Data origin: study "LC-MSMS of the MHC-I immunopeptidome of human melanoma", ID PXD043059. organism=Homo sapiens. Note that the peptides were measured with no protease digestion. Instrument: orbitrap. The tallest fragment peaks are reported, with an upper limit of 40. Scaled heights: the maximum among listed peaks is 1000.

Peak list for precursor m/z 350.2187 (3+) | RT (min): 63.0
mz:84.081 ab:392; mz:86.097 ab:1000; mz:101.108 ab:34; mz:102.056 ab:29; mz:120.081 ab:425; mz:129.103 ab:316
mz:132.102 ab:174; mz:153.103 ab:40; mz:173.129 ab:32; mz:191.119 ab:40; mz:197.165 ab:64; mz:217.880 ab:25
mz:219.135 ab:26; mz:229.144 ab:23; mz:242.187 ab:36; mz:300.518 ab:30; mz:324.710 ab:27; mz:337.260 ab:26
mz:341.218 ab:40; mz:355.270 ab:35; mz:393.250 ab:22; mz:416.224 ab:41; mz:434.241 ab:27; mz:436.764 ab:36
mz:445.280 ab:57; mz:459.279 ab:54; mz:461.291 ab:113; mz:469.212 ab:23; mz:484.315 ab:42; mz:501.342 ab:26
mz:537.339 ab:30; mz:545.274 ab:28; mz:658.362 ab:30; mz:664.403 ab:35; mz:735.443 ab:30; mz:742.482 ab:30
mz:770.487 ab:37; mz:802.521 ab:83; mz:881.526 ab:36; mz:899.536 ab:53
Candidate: KLLEKAFSI - 95%
Formula: C50H85N11O13
Theoretical neutral mass: 1047.6328 Da
Explained intensity: 65%
Organism: Homo sapiens
Neutral mass: 1047.634 Da
Fragment assignments:
86.097	immonium L/I
120.081	immonium F
84.081	immonium K-17
132.102	y1
459.279	b8^2+
899.536	b8-18
484.315	b4
242.187	b2
355.270	b3
101.108	a1
102.056	immonium E
434.241	int. KAFS
337.260	b3-18
219.135	y2